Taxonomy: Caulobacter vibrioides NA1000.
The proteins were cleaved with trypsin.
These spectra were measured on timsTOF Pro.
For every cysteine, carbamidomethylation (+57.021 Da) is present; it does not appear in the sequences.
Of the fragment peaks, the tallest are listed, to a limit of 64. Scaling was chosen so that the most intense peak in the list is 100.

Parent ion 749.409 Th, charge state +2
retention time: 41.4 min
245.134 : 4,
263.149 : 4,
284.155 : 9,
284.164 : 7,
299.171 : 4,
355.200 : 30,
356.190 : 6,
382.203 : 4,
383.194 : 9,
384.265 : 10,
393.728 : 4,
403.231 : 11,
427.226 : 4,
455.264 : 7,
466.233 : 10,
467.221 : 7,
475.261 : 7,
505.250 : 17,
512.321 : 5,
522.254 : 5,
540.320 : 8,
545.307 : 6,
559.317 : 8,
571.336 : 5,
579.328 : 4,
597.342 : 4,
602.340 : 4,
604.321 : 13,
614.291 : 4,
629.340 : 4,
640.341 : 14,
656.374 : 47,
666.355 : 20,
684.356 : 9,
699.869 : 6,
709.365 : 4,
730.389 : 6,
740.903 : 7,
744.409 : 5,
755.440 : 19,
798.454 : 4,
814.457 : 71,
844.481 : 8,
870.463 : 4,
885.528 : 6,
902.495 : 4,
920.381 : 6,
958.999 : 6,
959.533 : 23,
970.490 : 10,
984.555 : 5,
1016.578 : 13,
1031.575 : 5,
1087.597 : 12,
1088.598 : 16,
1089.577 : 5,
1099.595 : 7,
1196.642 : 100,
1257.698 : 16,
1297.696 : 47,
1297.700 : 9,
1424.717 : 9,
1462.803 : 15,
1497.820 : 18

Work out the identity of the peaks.
284.164,b3-H2O
383.194,internal PDGL
455.264,y8-H2O++
505.250,y4
604.321,y5
640.341,y12-H2O++
666.355,b7-H2O
684.356,b7
699.869,y13++
740.903,precursor-NH3++
814.457,y7
984.555,y9
1099.595,y10
1196.642,y11
1297.696,y12

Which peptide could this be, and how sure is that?
1) VTTPDGLPLVGWSR (0.99)
Probably co-isolated: IQGIGAGFVPGVLDR, 2+, precursor 749.92. Ions: b3 299.171, y3 403.231, y5 559.317, y6 656.374, b8 744.409, y7 755.440, y9 959.533, y13 1257.698